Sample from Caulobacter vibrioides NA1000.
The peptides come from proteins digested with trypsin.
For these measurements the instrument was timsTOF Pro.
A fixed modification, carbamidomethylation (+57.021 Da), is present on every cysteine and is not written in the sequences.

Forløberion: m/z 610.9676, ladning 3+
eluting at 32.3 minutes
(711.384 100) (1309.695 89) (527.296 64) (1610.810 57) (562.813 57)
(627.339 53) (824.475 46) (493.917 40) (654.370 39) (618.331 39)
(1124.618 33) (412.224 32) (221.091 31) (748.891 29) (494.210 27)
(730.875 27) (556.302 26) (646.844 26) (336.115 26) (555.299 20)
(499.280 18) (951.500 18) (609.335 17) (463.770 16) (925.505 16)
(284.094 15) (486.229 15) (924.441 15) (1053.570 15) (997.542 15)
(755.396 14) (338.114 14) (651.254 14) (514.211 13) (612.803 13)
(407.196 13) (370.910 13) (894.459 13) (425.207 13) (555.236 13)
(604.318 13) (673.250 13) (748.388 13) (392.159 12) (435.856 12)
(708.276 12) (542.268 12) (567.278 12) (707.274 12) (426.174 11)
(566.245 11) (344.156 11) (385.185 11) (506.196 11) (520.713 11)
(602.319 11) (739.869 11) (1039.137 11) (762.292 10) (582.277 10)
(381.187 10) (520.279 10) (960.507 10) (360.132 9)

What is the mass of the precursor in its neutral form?
Multiplying (m/z − 1.00728) by 3 gives a neutral mass of 1829.881 Da.

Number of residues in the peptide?
A total of 18 residues.

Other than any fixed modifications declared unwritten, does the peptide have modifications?
No, none to report.

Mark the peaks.
221.091: b2
336.115: b3
381.187: internal-GVSH
527.296: y11²⁺
555.299: y5
562.813: y12²⁺
618.331: y13-NH3²⁺
646.844: y14-NH3²⁺
654.370: y6
707.274: b6
711.384: y7
739.869: y15-NH3²⁺
748.388: y15²⁺
824.475: y8
925.505: y9
1053.570: y11
1124.618: y12
1309.695: y14
1610.810: y16

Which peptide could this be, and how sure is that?
GYDWGQAGATLGVSHVGR
Match confidence: high
Competing matches: none in contention